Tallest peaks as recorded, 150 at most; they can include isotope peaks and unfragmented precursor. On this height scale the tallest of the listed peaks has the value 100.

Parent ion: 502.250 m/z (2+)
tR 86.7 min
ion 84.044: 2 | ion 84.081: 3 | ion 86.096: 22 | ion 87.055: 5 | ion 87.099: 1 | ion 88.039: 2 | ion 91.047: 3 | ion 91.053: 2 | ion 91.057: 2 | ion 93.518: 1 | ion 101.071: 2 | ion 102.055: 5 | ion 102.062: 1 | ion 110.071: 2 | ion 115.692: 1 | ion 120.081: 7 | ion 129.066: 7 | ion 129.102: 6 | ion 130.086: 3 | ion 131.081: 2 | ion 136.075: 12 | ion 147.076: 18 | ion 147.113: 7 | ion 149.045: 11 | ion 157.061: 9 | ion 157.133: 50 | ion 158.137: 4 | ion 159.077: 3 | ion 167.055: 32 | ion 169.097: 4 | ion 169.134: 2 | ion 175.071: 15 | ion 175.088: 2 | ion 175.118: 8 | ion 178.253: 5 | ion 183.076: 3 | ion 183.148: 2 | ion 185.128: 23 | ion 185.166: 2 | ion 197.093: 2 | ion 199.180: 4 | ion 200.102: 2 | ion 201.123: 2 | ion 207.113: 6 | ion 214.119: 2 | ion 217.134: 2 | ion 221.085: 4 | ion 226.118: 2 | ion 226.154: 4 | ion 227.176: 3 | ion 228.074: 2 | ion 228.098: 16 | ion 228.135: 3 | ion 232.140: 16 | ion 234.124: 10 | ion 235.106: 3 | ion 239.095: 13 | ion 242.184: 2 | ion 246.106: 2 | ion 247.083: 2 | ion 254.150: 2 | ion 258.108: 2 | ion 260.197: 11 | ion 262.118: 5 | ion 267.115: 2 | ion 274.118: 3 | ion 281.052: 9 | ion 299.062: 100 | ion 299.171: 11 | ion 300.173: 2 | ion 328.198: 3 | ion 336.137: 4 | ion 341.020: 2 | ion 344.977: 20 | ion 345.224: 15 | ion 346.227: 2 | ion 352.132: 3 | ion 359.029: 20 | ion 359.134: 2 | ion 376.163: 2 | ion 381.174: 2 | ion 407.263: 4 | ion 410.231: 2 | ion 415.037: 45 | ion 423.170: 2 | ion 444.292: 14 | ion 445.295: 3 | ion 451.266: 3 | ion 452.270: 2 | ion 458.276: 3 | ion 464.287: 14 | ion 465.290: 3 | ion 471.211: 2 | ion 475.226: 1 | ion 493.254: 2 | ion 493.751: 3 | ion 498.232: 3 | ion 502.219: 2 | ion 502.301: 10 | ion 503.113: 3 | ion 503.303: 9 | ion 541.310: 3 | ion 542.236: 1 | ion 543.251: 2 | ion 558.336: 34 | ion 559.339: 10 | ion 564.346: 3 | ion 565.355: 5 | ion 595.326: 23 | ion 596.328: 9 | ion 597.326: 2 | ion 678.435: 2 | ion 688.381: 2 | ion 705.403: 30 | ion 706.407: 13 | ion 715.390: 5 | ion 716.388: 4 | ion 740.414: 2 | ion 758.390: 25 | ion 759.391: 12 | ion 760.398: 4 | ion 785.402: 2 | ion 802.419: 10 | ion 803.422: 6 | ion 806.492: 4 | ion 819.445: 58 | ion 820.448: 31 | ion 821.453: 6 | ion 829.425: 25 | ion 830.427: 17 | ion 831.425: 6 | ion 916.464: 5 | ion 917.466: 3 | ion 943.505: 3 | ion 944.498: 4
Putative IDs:
* SSAYMGFLK | almost certain, 99%
Mods: none
Chemical formula: C46H70N10O13S
Cleavages seen: 8 of 8
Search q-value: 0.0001
Precursor neutral mass: 1002.485 Da
Stretches of unproven order: none
Fragment assignments:
829.425 → y(7)
758.390 → y(6)
595.326 → y(5)
86.096 → L/I immonium
147.076 → a(2)
830.427 → y(7) isotope
228.098 → b(3)-H2O
175.071 → b(2)
464.287 → y(4)
759.391 → y(6) isotope
136.075 → Y immonium
260.197 → y(2)
157.061 → b(2)-H2O
596.328 → y(5) isotope
120.081 → F immonium
147.113 → y(1)
129.102 → y(1)-H2O
831.425 → y(7) 2nd isotope
916.464 → y(8)
407.263 → y(3)
336.137 → internal-MGF
760.398 → y(6) 2nd isotope
84.081 → K-NH3 immonium
130.086 → y(1)-NH3
465.290 → y(4) isotope
352.132 → internal-YMG
917.466 → y(8) isotope
597.326 → y(5) 2nd isotope
246.106 → b(3)
242.184 → y(2)-H2O
423.170 → internal-AYMG
87.099 → L/I immonium isotope
Looks chimeric with: ALNFNVIGR (2+), giving y(1) 175.118, b(2) 185.128, y(2) 232.140, b(3) 299.171, y(3) 345.224, y(4) 444.292, y(5) 558.336, y(6) 705.403, y(7) 819.445

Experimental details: Sample conditions: organism: Saccharomyces cerevisiae. The digest was prepared with trypsin. These are HCD spectra.